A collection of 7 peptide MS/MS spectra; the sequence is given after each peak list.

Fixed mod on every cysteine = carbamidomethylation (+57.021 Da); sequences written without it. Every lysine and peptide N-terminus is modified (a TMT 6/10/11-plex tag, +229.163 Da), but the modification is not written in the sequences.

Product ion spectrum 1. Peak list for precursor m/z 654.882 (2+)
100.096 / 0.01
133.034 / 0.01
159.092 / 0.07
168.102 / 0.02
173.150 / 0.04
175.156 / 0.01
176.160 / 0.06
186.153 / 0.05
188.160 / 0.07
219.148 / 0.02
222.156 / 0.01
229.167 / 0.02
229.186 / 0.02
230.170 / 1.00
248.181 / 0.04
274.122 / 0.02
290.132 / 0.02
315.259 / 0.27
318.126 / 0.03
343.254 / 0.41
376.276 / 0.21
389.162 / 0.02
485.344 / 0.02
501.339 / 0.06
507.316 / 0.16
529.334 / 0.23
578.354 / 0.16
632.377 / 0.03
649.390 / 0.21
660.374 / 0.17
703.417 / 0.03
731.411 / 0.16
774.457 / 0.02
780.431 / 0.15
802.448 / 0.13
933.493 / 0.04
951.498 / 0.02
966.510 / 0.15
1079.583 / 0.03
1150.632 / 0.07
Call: LWMAAMK (very high)
Matched peaks:
ion	m/z
W immonium	159.092
whole tag	230.170
MAA internal	274.122
WM-CO internal	290.132
a1+	315.259
WM internal	318.126
b1+	343.254
y1+	376.276
WMA internal	389.162
a2+	501.339
y2+	507.316
b2+	529.334
y3+	578.354
a3+	632.377
y4+	649.390
b3+	660.374
a4+	703.417
b4+	731.411
a5+	774.457
y5+	780.431
b5+	802.448
b6+	933.493
y6+	966.510

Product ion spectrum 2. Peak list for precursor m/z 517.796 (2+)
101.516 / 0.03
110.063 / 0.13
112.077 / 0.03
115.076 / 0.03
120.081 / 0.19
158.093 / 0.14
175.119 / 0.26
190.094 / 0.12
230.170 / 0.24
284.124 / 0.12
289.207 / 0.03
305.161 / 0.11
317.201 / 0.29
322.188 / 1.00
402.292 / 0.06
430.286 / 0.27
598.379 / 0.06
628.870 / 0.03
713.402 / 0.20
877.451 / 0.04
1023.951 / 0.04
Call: SLPADFR (very high)
Matched peaks:
ion	m/z
F immonium	120.081
y1-NH3+	158.093
y1+	175.119
whole tag	230.170
PAD internal	284.124
a1+	289.207
y2-NH3+	305.161
b1+	317.201
y2+	322.188
a2+	402.292
b2+	430.286
b4+	598.379
b5+	713.402

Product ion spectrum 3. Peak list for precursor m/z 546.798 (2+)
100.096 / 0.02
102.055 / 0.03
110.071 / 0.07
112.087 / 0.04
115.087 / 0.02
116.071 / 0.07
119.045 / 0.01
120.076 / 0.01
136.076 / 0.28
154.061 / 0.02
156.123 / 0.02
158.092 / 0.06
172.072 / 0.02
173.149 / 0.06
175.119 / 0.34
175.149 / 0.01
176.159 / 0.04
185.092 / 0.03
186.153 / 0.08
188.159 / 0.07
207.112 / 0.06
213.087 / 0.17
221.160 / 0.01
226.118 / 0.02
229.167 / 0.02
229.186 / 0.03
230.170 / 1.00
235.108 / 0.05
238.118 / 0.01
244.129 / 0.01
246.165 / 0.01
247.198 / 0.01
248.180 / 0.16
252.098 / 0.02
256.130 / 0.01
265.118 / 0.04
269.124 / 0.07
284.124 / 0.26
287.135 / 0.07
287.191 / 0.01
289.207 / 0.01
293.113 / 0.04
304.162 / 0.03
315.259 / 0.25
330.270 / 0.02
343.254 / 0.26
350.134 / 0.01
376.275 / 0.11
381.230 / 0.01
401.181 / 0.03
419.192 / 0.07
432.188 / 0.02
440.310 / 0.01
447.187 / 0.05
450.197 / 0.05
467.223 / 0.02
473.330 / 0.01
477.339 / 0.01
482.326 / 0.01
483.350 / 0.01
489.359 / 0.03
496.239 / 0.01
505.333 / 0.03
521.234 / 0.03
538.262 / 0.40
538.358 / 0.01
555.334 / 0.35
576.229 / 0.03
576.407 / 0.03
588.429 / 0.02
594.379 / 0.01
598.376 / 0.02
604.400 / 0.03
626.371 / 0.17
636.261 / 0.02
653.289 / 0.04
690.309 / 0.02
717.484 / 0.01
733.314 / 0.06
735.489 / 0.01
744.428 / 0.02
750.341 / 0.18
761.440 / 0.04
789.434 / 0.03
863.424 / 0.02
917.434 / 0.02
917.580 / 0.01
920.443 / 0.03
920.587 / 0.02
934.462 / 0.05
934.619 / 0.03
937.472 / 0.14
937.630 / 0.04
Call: LPDAYER (very high)
Matched peaks:
ion	m/z
E immonium	102.055
R-NH3 immonium	112.087
Y immonium	136.076
y1-NH3+	158.092
y1+	175.119
PD-CO internal	185.092
AY-CO internal	207.112
PD internal	213.087
whole tag	230.170
AY internal	235.108
YE-CO internal	265.118
PDA internal	284.124
y2-NH3+	287.135
YE internal	293.113
y2+	304.162
a1+	315.259
b1+	343.254
DAY internal	350.134
b2+	440.310
PDAY internal	447.187
y3-NH3+	450.197
y3+	467.223
y4-NH3+	521.234
y4+	538.262
b3+	555.334
PDAYE internal	576.229
a4+	598.376
b4+	626.371
y5-NH3+	636.261
y5+	653.289
y6-NH3+	733.314
y6+	750.341
a5+	761.440
b5+	789.434

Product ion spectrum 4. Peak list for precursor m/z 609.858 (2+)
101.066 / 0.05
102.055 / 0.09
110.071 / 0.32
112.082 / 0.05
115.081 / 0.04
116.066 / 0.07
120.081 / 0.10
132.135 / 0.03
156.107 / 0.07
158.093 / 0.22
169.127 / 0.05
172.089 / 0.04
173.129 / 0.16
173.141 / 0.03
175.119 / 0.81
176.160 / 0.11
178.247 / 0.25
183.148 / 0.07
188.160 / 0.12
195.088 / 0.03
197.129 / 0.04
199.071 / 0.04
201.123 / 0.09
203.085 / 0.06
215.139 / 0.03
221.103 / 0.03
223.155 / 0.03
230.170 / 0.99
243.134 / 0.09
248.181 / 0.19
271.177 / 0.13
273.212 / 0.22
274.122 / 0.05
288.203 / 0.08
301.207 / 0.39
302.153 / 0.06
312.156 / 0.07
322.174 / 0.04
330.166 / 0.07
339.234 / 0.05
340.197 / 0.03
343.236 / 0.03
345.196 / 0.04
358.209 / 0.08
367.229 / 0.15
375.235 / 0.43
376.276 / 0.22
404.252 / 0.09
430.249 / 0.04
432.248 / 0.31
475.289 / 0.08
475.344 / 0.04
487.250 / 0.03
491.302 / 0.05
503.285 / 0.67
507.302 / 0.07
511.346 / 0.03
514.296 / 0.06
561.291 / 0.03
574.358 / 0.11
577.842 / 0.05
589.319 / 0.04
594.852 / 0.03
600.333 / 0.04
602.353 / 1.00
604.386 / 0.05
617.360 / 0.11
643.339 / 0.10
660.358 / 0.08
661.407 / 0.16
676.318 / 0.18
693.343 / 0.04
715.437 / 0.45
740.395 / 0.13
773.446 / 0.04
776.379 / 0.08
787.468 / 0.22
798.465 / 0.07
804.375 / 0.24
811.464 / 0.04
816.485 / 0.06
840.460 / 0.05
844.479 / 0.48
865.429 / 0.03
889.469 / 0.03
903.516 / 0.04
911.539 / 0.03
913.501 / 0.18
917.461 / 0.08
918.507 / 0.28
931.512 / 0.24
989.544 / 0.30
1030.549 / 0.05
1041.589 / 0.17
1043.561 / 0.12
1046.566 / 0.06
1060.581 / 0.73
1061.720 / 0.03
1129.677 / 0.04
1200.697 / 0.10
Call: AMAVLESLR (very high)
Matched peaks:
ion	m/z
E immonium	102.055
y1-NH3+	158.093
SL-CO internal	173.129
y1+	175.119
SL internal	201.123
MA internal	203.085
LE-CO internal	215.139
whole tag	230.170
LE internal	243.134
y2-NH3+	271.177
a1+	273.212
y2+	288.203
b1+	301.207
MAV internal	302.153
LES-H2O internal	312.156
LES internal	330.166
y3-NH3+	358.209
y3+	375.235
a2+	404.252
b2+	432.248
a3+	475.289
y4-NH3+	487.250
b3+	503.285
a4+	574.358
y5-NH3+	600.333
b4+	602.353
y5+	617.360
b5+	715.437
y7+	787.468
a6+	816.485
b6+	844.479
a7+	903.516
b7-H2O+	913.501
y8+	918.507
b7+	931.512

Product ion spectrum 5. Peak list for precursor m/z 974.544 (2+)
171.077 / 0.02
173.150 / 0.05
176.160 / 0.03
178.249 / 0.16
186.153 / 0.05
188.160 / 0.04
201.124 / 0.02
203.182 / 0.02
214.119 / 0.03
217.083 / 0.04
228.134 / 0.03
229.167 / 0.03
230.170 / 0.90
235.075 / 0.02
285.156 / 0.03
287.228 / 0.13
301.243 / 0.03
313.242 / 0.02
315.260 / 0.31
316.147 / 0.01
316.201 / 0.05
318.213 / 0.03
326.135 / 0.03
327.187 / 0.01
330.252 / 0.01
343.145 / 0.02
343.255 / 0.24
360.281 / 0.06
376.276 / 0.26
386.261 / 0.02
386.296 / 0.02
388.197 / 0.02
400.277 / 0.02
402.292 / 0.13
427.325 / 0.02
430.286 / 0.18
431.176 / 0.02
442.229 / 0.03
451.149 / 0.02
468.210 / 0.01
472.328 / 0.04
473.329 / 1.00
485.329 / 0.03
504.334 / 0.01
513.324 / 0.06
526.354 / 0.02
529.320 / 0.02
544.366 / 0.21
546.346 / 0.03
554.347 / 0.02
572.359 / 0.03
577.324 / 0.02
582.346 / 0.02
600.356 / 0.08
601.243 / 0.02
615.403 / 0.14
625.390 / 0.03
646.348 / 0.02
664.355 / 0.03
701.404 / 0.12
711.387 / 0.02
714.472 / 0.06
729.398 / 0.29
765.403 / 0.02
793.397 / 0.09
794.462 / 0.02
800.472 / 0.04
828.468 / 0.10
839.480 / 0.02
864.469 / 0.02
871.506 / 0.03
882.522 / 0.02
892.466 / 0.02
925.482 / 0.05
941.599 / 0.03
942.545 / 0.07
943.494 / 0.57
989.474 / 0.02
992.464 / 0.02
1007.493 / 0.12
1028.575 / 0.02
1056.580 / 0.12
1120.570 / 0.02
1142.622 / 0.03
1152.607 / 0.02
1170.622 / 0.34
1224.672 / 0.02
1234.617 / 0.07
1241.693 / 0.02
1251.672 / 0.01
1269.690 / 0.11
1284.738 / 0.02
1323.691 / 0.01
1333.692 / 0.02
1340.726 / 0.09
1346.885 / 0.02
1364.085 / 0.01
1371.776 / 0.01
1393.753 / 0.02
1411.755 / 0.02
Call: ISM[+15.9949]SEVDLNVAAPK (very high)
Matched peaks:
ion	m/z
whole tag	230.170
NVA internal	285.156
a1+	315.260
b1+	343.255
y1+	376.276
a2+	402.292
b2+	430.286
SEVD internal	431.176
VDLN internal	442.229
SM[+15.9949]SE internal	451.149
y2+	473.329
b3-CH4SO+	513.324
y3-H2O+	526.354
y3+	544.366
b3+	577.324
b4-CH4SO+	600.356
y4+	615.403
b4-H2O+	646.348
b4+	664.355
y5+	714.472
b5-CH4SO+	729.398
a5+	765.403
b5+	793.397
b6-CH4SO+	828.468
a6+	864.469
b6+	892.466
y7+	941.599
precursor-CH4SO++	942.545
b7-CH4SO+	943.494
b7-H2O+	989.474
b7+	1007.493
b8-CH4SO+	1056.580
b8+	1120.570
b9-CH4SO+	1170.622
b9+	1234.617
b10-CH4SO+	1269.690
y10+	1284.738
b10+	1333.692
b11-CH4SO+	1340.726
y11+	1371.776

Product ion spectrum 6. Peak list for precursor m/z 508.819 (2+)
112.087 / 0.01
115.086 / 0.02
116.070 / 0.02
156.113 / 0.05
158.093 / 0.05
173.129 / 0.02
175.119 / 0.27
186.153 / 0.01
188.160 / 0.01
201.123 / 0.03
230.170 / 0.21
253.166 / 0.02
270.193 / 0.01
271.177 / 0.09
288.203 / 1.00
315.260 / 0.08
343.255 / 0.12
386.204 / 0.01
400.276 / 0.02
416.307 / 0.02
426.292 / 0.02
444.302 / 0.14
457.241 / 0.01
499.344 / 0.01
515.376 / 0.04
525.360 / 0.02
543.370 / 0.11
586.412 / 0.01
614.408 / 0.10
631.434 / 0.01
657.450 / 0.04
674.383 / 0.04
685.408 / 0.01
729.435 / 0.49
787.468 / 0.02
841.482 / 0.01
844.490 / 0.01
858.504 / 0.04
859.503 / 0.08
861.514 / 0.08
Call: LTVADIR (very high)
Matched peaks:
ion	m/z
R-NH3 immonium	112.087
y1-NH3+	158.093
TV-CO internal	173.129
y1+	175.119
TV internal	201.123
whole tag	230.170
y2-H2O+	270.193
y2-NH3+	271.177
y2+	288.203
a1+	315.260
b1+	343.255
y3-NH3+	386.204
a2+	416.307
b2-H2O+	426.292
b2+	444.302
y4-NH3+	457.241
a3+	515.376
b3-H2O+	525.360
b3+	543.370
a4+	586.412
b4+	614.408
y6+	674.383
b5+	729.435

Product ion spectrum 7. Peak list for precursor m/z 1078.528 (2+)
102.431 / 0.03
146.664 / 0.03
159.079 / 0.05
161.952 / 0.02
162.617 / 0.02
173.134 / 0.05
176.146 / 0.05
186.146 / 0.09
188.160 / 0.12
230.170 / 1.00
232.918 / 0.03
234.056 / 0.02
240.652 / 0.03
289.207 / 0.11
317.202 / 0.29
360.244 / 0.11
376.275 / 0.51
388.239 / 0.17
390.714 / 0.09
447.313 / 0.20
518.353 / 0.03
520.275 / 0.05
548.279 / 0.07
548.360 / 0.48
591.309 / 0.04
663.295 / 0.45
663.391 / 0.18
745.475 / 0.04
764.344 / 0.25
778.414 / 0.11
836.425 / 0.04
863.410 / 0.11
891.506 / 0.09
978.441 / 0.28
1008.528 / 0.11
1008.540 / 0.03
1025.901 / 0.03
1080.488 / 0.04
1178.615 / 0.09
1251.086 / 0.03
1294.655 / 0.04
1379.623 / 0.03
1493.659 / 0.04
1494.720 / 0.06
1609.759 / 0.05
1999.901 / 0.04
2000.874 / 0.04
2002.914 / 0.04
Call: SACDTVDTWLDDTAK (very high)
Matched peaks:
ion	m/z
whole tag	230.170
a1+	289.207
b1+	317.202
a2+	360.244
y1+	376.275
b2+	388.239
y2+	447.313
a3+	520.275
b3+	548.279
y3+	548.360
b4+	663.295
y4+	663.391
b5+	764.344
y5+	778.414
b6+	863.410
y6+	891.506
b7+	978.441
y8+	1178.615
b11+	1493.659

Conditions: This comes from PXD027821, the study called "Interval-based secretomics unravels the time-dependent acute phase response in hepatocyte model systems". The sample was obtained from Homo sapiens. Proteolysis was carried out with trypsin. MS used: Q Exactive.